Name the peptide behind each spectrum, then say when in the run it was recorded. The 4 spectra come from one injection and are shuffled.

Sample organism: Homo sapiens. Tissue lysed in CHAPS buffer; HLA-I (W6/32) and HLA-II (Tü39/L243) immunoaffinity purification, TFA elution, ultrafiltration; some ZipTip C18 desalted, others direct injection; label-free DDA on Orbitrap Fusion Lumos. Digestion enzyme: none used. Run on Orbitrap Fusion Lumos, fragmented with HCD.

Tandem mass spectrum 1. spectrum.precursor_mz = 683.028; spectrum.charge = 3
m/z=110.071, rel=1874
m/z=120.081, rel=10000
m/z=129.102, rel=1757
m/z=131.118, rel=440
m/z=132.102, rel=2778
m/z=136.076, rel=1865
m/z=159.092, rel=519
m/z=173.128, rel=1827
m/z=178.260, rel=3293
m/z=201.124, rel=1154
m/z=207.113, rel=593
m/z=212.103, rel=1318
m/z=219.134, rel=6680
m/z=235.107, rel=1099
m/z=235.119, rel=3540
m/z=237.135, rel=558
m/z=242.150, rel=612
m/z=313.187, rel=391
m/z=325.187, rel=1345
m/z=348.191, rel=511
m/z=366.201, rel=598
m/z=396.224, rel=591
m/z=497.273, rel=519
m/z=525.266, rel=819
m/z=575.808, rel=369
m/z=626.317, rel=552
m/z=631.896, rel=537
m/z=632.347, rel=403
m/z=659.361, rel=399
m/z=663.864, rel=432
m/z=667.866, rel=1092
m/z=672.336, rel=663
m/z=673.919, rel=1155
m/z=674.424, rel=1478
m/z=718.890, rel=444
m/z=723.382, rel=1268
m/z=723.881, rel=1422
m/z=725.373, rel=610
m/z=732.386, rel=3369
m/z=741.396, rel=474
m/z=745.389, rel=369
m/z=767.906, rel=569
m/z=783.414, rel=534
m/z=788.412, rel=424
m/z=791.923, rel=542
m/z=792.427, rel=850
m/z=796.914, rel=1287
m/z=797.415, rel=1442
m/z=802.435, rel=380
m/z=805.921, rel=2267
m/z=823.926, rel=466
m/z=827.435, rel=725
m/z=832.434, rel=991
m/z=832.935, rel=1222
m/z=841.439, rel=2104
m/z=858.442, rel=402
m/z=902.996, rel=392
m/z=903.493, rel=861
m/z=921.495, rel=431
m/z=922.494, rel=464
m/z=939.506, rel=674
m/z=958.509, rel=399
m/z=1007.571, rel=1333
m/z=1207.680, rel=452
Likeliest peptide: HPTFNKITPNLAEFAFSL, probability 99%
Labelled peaks: immonium H at 110.07; immonium F at 120.08; y1 at 132.10; y2-H2O at 201.12; internal FS-CO at 207.11; internal PN at 212.10; y2 at 219.13; internal FS at 235.11; b2 at 235.12; internal PNL at 325.19; y3-H2O at 348.19; y3 at 366.20; internal PNLA at 396.22; internal PNLAE at 525.27; b10(2+) at 575.81; b11(2+) at 632.35; b12(2+) at 667.87; internal PNLAEF at 672.34; b13-H2O(2+) at 723.38; b13-H2O(2+) iso1 at 723.88; b6 at 725.37; b13(2+) at 732.39; b14-H2O(2+) at 796.91; b14-H2O(2+) iso1 at 797.42; b14(2+) at 805.92; b15-H2O(2+) at 832.43; b15-H2O(2+) iso1 at 832.94; b15(2+) at 841.44; b8-H2O at 921.50; b8-H2O iso1 at 922.49; b8 at 939.51
Elution time: 82.8 minutes

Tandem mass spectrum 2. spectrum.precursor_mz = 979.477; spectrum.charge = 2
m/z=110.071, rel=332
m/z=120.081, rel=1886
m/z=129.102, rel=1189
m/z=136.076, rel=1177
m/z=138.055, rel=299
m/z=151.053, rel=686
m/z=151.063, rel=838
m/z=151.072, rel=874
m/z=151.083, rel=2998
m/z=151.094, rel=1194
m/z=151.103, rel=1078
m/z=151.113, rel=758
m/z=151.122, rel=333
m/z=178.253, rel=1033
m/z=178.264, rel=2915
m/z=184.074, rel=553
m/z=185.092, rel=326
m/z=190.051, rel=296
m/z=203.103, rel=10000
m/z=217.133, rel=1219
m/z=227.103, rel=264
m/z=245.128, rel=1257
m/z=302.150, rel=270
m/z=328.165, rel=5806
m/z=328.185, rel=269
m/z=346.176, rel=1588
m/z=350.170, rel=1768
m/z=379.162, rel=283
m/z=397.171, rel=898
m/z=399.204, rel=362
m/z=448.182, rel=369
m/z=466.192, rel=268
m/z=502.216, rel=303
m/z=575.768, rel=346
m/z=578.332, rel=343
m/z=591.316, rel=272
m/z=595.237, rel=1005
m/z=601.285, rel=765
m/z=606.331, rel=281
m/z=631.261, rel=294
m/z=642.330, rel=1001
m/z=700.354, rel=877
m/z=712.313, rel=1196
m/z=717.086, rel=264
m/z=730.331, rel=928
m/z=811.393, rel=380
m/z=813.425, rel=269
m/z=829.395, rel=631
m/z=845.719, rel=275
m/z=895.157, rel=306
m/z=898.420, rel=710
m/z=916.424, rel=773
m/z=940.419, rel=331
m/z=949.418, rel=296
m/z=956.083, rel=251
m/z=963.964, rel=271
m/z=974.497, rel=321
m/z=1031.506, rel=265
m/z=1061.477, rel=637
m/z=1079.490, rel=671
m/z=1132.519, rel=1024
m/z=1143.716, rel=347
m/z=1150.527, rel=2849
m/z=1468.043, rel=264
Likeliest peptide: EPTSSEVVSYAPFTLFPS, probability 99%
Labelled peaks: immonium F at 120.08; immonium Y at 136.08; y2-H2O at 185.09; y2 at 203.10; internal PF-CO at 217.13; b2 at 227.10; internal PF at 245.13; internal PFT-H2O at 328.17; internal EVV at 328.19; internal PFT at 346.18; y3 at 350.17; b4-H2O at 397.17; b5 at 502.22; internal PTSSEV at 601.29; internal PFTLF at 606.33; b6 at 631.26; b7-H2O at 712.31; b7 at 730.33; b8-H2O at 811.39; b8 at 829.40; b9-H2O at 898.42; b9 at 916.42; b10-H2O at 1061.48; b10 at 1079.49; b11-H2O at 1132.52; b11 at 1150.53
Elution time: 97.1 minutes

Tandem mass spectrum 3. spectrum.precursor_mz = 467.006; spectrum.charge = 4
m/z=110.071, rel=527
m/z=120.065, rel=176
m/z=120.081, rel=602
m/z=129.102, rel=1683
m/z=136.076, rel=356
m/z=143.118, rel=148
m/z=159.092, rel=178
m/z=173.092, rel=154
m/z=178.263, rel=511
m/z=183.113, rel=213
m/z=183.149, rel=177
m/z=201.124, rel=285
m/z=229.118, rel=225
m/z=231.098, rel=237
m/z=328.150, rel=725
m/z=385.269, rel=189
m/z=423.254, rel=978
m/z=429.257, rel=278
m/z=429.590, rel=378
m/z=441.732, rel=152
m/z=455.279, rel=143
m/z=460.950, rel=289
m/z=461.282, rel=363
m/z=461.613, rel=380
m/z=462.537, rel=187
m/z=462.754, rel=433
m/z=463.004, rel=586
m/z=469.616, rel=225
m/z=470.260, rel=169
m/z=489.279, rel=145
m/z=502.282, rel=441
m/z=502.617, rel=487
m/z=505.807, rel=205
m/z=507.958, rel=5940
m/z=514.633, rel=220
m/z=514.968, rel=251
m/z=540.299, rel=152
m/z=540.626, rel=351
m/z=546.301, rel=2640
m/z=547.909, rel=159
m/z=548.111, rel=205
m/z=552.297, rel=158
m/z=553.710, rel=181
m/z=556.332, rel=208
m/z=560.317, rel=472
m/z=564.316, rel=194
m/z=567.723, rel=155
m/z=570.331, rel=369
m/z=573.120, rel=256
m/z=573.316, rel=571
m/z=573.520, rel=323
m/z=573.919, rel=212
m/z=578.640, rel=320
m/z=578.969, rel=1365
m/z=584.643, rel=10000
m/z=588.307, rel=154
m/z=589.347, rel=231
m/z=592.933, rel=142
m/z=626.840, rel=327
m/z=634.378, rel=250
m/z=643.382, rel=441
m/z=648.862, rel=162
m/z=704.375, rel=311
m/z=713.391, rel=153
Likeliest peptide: LDDIRKIERNRQPPD, probability 99%
Labelled peaks: a2 at 201.12; b2 at 229.12; y2 at 231.10; y3 at 328.15; y7(2+) at 441.73; y11(3+) at 470.26; y12(3+) at 507.96; y13(3+) at 546.30; b9(2+) at 570.33; y14(3+) at 584.64; y10(2+) at 626.84
Elution time: 32.8 minutes

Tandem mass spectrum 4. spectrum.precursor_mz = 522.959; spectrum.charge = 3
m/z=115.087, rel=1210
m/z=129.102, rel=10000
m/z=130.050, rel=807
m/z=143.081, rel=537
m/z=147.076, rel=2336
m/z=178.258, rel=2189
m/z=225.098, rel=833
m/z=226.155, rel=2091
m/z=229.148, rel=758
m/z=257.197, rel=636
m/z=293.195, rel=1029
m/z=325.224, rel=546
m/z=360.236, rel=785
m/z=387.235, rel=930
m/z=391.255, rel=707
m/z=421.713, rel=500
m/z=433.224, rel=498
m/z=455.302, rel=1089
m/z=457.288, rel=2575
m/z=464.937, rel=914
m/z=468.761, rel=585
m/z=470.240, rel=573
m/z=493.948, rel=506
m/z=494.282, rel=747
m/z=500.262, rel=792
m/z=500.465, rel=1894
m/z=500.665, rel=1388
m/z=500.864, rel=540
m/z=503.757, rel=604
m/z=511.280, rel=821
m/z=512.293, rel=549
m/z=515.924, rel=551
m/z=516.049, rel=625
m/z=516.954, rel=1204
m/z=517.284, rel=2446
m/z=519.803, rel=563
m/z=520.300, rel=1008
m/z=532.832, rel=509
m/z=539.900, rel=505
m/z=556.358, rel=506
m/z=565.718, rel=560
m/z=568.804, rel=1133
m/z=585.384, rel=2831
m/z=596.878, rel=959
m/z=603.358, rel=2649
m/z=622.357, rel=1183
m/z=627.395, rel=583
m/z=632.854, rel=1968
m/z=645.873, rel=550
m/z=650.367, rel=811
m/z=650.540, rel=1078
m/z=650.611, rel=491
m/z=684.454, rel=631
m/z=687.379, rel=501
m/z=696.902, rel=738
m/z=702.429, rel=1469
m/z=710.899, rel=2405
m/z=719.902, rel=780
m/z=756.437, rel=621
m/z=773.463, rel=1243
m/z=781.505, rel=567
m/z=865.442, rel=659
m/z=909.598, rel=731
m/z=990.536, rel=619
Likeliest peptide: SSKKYAEAVTRAKQ, probability 99%
Labelled peaks: y1-NH3 at 130.05; b3-H2O(2+) at 143.08; y1 at 147.08; y7(2+) at 387.24; b8(2+) at 433.22; internal TRAK at 457.29; y12(3+) at 464.94; y13(3+) at 493.95; y13(3+) iso1 at 494.28; prec-H2O(3+) at 516.95; prec-NH3(3+) at 517.28; y10(2+) at 568.80; y5 at 603.36; y11(2+) at 632.85; y12(2+) at 696.90; y6 at 702.43; b13(2+) at 710.90; y7-NH3 at 756.44; y7 at 773.46; b8 at 865.44
Elution time: 18.3 minutes